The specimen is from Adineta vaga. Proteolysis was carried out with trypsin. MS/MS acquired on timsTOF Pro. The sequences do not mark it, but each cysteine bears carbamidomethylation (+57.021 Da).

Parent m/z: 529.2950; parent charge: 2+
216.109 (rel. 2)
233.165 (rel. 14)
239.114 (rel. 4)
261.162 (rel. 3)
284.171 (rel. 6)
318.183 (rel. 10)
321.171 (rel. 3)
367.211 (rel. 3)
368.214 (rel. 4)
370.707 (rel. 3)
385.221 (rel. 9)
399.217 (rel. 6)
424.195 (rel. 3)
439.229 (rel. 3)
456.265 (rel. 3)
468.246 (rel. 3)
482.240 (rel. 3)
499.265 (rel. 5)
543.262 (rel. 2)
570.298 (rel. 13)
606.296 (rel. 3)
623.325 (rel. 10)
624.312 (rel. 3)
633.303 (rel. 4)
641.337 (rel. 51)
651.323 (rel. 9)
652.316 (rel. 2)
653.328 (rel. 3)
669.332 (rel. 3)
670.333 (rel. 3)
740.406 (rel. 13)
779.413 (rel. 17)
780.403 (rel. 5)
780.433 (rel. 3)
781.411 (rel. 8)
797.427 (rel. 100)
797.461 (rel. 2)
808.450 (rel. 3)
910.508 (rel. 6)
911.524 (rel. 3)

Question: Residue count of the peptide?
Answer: Peptide length = 10 residues.

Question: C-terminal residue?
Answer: Lysine, written K.

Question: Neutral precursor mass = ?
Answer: With 1.00728 as the proton mass, (m/z − 1.00728) × 2 = 1056.575 Da.

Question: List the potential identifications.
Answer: FIGVAANTHK
Confidence: confident

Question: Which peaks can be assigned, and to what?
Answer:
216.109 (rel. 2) ?
233.165 (rel. 14) a2
239.114 (rel. 4) int(TH)
261.162 (rel. 3) b2
284.171 (rel. 6) y2
318.183 (rel. 10) b3
321.171 (rel. 3) y6^2
367.211 (rel. 3) y3-18
368.214 (rel. 4) ?
370.707 (rel. 3) y7^2
385.221 (rel. 9) y3
399.217 (rel. 6) y8^2
424.195 (rel. 3) int(ANTH)
439.229 (rel. 3) ?
456.265 (rel. 3) ?
468.246 (rel. 3) ?
482.240 (rel. 3) y4-17
499.265 (rel. 5) y4
543.262 (rel. 2) ?
570.298 (rel. 13) y5
606.296 (rel. 3) ?
623.325 (rel. 10) y6-18
624.312 (rel. 3) y6-17
633.303 (rel. 4) ?
641.337 (rel. 51) y6
651.323 (rel. 9) ?
652.316 (rel. 2) ?
653.328 (rel. 3) ?
669.332 (rel. 3) ?
670.333 (rel. 3) ?
740.406 (rel. 13) y7
779.413 (rel. 17) y8-18
780.403 (rel. 5) y8-17
780.433 (rel. 3) ?
781.411 (rel. 8) ?
797.427 (rel. 100) y8
797.461 (rel. 2) ?
808.450 (rel. 3) ?
910.508 (rel. 6) y9
911.524 (rel. 3) ?

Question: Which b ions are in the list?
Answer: b2 and b3.

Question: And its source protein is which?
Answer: Translocon-associated protein subunit delta (EDS130_LOCUS19850, A0A814YB96, Adineta ricciae), residues 136 to 145; number of other genes with the same peptide: 1.